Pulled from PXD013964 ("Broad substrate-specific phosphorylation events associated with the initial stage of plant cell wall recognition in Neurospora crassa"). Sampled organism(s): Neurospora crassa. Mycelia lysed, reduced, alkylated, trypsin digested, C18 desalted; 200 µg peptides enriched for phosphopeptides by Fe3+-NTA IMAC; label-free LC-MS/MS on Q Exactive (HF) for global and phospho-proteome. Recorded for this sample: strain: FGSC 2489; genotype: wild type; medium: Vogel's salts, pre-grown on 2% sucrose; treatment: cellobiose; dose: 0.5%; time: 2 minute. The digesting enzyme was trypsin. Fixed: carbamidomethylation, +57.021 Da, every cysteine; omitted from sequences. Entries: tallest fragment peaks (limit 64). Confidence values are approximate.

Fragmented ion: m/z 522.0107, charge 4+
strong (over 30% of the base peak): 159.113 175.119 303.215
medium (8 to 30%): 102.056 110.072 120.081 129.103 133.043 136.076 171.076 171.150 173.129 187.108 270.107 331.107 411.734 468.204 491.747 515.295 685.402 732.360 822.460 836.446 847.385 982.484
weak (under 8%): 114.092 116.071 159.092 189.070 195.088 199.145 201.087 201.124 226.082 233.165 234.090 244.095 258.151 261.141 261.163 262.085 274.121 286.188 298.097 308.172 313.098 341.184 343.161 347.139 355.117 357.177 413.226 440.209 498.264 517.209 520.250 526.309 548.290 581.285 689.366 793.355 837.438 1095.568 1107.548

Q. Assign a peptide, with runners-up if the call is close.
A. SVCTSLNEVICHGIPDKR, confident

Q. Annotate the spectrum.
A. E immonium (102.056); H immonium (110.072); C(cam) immonium (133.043); a2 (159.113); int SL-CO (173.129); y1 (175.119); b2 (187.108); int HG (195.088); int SL (201.124); int NE-H2O (226.082); int CT-CO (234.090); int NE (244.095); y4²⁺ (258.151); int CT (262.085); int IC (274.121); y2-NH3 (286.188); int CH (298.097); y2 (303.215); int HGI (308.172); int PDK (341.184); int NEV (343.161); b3 (347.139); int CHG (355.117); int LNE (357.177); y7²⁺ (411.734); int ICHG (468.204); y8²⁺ (491.747); y4-NH3 (498.264); y4 (515.295); b5-H2O (517.209); y9²⁺ (548.290); y6 (685.402); y7 (822.460); y8 (982.484); y9 (1095.568)

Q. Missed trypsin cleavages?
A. 1 missed: after K17.

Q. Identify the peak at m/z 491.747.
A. The ion y8²⁺ accounts for m/z 491.747: the last 8 residues (CHGIPDKR), charge 2+.

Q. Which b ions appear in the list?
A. b2 and b3.

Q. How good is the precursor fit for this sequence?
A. m/z calculated: 522.0109. Resulting error: -0.3 ppm.